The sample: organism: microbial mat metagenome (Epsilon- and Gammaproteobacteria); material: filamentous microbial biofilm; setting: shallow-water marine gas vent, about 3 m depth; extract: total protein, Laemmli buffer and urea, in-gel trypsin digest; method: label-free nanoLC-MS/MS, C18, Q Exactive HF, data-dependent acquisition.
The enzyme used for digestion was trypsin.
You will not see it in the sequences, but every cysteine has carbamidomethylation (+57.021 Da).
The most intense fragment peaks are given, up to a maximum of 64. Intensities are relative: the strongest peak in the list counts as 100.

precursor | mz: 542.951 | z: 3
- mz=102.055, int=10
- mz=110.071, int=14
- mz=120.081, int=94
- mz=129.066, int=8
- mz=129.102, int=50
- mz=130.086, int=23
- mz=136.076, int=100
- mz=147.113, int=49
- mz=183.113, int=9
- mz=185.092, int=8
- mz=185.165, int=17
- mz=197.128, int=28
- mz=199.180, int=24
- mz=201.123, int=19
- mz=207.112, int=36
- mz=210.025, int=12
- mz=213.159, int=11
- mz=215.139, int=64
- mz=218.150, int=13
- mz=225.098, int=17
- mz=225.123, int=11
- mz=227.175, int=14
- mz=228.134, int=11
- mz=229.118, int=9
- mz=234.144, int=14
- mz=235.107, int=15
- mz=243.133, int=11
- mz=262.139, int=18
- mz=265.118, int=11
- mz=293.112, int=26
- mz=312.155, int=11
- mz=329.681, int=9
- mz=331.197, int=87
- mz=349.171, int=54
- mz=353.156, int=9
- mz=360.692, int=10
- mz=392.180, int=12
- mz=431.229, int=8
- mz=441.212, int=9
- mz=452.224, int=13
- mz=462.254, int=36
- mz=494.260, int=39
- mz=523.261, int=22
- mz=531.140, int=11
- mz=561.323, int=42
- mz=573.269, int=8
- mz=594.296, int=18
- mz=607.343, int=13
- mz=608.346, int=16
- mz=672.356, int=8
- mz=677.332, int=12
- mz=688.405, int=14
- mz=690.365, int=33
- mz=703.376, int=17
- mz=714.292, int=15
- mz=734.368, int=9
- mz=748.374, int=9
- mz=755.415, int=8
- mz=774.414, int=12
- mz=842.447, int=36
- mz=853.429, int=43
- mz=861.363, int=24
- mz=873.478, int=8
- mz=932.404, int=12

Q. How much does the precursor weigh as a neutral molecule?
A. 1625.831 Da, calculated as (m/z − 1.00728) × 3.

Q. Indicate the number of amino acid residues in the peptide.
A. It has 14 residues.

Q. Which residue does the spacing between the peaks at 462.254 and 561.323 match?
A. With a residue mass of 99.068, valine (V) matches the gap of 99.069.

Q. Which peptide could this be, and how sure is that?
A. FKEINAAYEVLSDK
Conf.: confident

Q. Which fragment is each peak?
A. y1 at 147.11, y2 at 262.14, y3 at 349.17, y4 at 462.25, y5 at 561.32, y6 at 690.37, y7 at 853.43, b6 at 703.38, b7 at 774.41, y1-H2O at 129.10, y1-NH3 at 130.09, y6-H2O at 672.36, internal YEV at 392.18, imm(E) at 102.06, imm(F) at 120.08, imm(Y) at 136.08

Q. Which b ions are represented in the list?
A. b6 and b7.

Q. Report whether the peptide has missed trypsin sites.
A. Missed cleavages: 1; C-terminal to K2.

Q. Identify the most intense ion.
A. The peak at m/z 136.076 is imm(Y): the immonium ion of tyrosine.